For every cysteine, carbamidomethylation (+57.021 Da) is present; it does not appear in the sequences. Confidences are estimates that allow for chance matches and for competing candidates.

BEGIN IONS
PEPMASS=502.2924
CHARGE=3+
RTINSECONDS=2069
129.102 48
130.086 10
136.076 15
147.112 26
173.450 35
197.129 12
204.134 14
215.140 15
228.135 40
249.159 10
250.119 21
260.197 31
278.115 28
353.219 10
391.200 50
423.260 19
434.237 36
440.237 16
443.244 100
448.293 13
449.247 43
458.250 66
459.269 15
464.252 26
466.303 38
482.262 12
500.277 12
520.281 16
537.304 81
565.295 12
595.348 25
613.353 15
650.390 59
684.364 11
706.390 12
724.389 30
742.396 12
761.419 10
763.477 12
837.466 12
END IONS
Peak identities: 147.112 y1, 260.197 y2, 423.260 y3, 537.304 y4, 650.390 y5, 763.477 y6, 613.353 b5, 742.396 b6, 129.102 y1-H2O, 130.086 y1-NH3, 520.281 y4-NH3, 353.219 b3-H2O, 466.303 b4-H2O, 595.348 b5-H2O, 724.389 b6-H2O, 837.466 b7-H2O, 215.140 a2, 391.200 int INY, 136.076 imm. Y
Interpretation: EIKIEEIINYIK (confidence 0.99)
Modifications: none; Chemical formula: C70H117N15O21; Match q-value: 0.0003; Protein match: Histidine--tRNA ligase (hisS, Q8RGJ5); Position in protein: 402-413; Protein's organism: Fusobacterium nucleatum; Measured neutral mass: 1503.855 Da; Residues whose order the peaks leave open: E1-E5

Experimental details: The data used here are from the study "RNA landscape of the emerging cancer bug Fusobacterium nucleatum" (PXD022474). The sample was prepared from Fusobacterium nucleatum subsp. nucleatum ATCC 23726. Sample conditions: strain: ATCC 23726. The digest was prepared with trypsin. The instrument in this experiment was Orbitrap Fusion; ions were fragmented by HCD.